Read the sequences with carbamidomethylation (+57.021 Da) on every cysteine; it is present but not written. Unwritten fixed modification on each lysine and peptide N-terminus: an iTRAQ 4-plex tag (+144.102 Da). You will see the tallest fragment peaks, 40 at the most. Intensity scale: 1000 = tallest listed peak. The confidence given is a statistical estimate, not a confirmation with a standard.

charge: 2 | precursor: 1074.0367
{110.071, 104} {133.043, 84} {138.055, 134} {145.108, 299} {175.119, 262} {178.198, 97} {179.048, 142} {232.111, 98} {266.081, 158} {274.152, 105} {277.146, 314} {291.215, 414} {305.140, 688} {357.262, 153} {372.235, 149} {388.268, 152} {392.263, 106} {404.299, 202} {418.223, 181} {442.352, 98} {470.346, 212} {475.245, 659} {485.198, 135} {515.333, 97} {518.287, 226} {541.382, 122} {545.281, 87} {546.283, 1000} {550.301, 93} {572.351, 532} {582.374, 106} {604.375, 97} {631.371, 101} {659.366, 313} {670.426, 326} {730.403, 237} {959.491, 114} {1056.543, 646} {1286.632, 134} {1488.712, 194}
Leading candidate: CIGAIAMTEPGAGSDLQGVR (confident, 99%)
Modified residues: only the fixed ones
Elemental formula: C86[13C]3H151N26[15N]O30S2
Calculated mass: 2146.0633 Da
Precursor mass error: -2.1 ppm
Bonds covered: 11 of 19
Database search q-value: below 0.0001
Source protein: Long-chain specific acyl-CoA dehydrogenase, mitochondrial (Acadl, P51174)
Stretches of unproven order: T8-E9, G11-D15, L16-V19
Peak annotations: imm(C(cam)) (133.043) | cleaved tag (145.108) | y1 (175.119) | a1 (277.146) | b1 (305.140) | b2 (418.223) | b3 (475.245) | int. PGAGSD (485.198) | a4 (518.287) | b4 (546.283) | y5 (572.351) | a5 (631.371) | b5 (659.366) | b6 (730.403) | y10 (959.491) | y11 (1056.543) | y13 (1286.632) | y15 (1488.712)

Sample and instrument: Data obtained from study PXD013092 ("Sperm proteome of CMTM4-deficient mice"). The sample was obtained from Mus musculus. The sample: material: sperm; itraq mix: Cmtm4 knockout and wild type. Cleavage enzyme: trypsin. Spectrometer: Q Exactive.